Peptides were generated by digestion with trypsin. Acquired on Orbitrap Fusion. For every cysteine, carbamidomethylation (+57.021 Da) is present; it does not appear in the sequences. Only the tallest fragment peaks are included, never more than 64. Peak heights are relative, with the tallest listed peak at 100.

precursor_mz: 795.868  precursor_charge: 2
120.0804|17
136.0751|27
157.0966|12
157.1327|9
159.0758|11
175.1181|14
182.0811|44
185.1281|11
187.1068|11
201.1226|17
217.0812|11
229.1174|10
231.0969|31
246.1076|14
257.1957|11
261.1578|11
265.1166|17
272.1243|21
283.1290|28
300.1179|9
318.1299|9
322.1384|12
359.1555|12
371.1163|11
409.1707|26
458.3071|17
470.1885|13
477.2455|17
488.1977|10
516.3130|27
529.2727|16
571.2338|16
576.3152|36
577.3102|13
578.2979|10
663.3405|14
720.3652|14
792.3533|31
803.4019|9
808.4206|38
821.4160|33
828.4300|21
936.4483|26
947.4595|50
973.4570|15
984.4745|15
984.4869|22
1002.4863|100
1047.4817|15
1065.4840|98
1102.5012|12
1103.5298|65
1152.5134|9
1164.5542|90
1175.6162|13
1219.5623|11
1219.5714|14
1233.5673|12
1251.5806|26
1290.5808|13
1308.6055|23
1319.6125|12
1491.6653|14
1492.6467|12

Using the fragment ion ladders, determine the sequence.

The precursor sits at m/z 795.868 with charge 2+, so the neutral mass is 1589.721 Da.

y fragments, read from the C-terminus, starting with one water and one proton (19.018):
y1 182.0811: +163.0633 = Y
y2 283.1290: +101.0479 = T
y 792.3533: +509.2243 = an unassigned stretch
y 1002.4863: +210.1330 = tentatively L/I + P, order unknown
y 1103.5298: +101.0435 = T
y 1319.6125: +216.0827 = tentatively D + T, or E + S, order unknown
y 1491.6653: +172.0528 = tentatively D + G, order unknown
What remains between the final y ion and the whole peptide (MH+)? 99.06 = V

b series, read from the N-terminus, starting from a proton (1.007):
b 157.0966: +156.0893 = tentatively R, or G + V, order unknown
b 272.1243: +115.0277 = D
b 359.1555: +87.0312 = S
b 488.1977: +129.0422 = E
b 936.4483: +448.2506 = an unassigned stretch
b 1065.4840: +129.0357 = E
b 1164.5542: +99.0702 = V
b 1251.5806: +87.0264 = S
b 1308.6055: +57.0249 = G
Last b -> MH+ - H2O (whole peptide): 264.11 = tentatively T + Y, order unknown

Across the two ladders, b 157.0966 to the complement of y 1491.6653: 57.03 = G
Across the two ladders, b 936.4483 to the complement of y 792.3533: 137.07 = H

So far the sequence reads VGDSET[210.1330 Da]HEVSGTY, with masses in place of the unread parts.

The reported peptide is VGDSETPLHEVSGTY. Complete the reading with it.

210.1330 Da is PL, whose residues add up to 210.137.
The peptide's calculated mass is 1589.721 Da.

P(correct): 99%
Assigned peaks: 182.0811 = y1, 283.1290 = y2, 792.3533 = y7, 1002.4863 = y9, 1103.5298 = y10, 1319.6125 = y12, 1491.6653 = y14, 157.0966 = b2, 272.1243 = b3, 359.1555 = b4, 488.1977 = b5, 936.4483 = b9, 1065.4840 = b10, 1164.5542 = b11, 1251.5806 = b12, 1308.6055 = b13, 265.1166 = y2-H2O, 322.1384 = y3-H2O, 409.1707 = y4-H2O, 984.4745 = y9-H2O, 470.1885 = b5-H2O, 571.2338 = b6-H2O, 1047.4817 = b10-H2O, 1233.5673 = b12-H2O, 159.0758 = internal GT, 187.1068 = internal VS, 201.1226 = internal EV-CO, 217.0812 = internal SE, 229.1174 = internal EV, 231.0969 = internal ET, 246.1076 = internal SGT, 300.1179 = internal SET-H2O, 318.1299 = internal SET, 477.2455 = internal PLHE, 576.3152 = internal PLHEV, 136.0751 = immonium Y